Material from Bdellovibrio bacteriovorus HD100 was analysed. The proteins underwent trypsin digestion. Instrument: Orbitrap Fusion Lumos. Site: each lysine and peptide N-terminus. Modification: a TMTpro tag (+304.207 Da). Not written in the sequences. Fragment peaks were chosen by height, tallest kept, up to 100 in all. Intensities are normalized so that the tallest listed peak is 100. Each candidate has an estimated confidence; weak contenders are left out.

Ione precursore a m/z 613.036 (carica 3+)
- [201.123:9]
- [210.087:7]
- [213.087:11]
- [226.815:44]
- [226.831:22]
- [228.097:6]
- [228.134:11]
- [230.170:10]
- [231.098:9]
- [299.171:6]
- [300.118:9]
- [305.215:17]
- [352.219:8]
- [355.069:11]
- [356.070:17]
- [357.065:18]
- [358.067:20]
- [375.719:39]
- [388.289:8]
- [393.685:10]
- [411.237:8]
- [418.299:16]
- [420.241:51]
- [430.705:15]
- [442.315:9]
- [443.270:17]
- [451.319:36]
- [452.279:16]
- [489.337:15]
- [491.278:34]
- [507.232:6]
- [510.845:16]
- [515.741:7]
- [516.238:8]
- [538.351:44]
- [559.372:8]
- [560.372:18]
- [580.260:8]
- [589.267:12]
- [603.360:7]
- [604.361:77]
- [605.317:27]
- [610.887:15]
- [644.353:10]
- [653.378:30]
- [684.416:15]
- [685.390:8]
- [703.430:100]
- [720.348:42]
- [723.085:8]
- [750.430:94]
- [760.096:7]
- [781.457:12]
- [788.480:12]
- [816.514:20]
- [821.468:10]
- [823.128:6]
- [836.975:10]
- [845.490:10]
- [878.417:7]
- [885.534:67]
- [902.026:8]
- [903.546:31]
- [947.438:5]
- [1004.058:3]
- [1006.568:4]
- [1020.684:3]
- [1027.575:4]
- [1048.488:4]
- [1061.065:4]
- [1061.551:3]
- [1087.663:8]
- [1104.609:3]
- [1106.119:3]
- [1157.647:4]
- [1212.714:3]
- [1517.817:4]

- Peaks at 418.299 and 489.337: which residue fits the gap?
  Here the gap is 71.038, a match for alanine (A) with its residue mass of 71.037.

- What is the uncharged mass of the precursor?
  Multiplying (m/z − 1.00728) by 3 gives a neutral mass of 1836.086 Da.

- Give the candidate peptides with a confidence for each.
  1) LADVISIAPDSK, 99%

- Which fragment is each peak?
  201.123: int. IS
213.087: int. PD
300.118: int. PDS
305.215: tag ion
375.719: y4^2
411.237: y5^2
418.299: b1
451.319: y1
489.337: b2
538.351: y2
604.361: b3
653.378: y3
703.430: b4
750.430: y4
816.514: b5
821.468: y5
885.534: b6-18
903.546: b6
1087.663: b8